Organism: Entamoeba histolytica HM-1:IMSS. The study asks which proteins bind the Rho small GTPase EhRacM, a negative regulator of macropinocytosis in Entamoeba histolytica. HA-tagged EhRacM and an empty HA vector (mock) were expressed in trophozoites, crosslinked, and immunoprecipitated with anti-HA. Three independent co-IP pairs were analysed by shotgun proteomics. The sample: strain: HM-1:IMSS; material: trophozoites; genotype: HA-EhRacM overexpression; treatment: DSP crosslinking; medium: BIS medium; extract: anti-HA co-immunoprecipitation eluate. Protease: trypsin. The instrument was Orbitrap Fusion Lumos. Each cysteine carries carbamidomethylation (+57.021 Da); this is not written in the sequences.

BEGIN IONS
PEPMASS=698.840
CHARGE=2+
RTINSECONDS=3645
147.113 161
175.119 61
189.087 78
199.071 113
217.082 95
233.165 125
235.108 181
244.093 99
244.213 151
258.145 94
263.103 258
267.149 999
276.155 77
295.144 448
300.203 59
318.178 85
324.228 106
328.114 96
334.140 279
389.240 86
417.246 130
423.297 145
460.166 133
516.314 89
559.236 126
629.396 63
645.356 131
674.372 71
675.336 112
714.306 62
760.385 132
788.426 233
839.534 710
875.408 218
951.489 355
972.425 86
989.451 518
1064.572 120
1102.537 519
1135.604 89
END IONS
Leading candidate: FFLNDDQQLEK
Reliability: 0.99
Chemical formula: C63H93N15O21
Calculated monoisotopic mass: 1395.6670 Da
Bonds covered: 8 of 10
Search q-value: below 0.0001
Precursor neutral mass: 1395.665 Da
Marked peaks:
  147.113 y1
  244.093 int. DQ
  258.145 y2-H2O
  267.149 a2
  276.155 y2
  295.144 b2
  389.240 y3
  645.356 y5
  760.385 y6
  875.408 y7
  972.425 y8-NH3
  989.451 y8
  1102.537 y9
Likely interfering peptide: DTENVPIIVVGNK [z=2] - b2 217.082, y3 318.178, y4 417.246, b4 460.166, y5 516.314, b5 559.236, y6 629.396, y8 839.534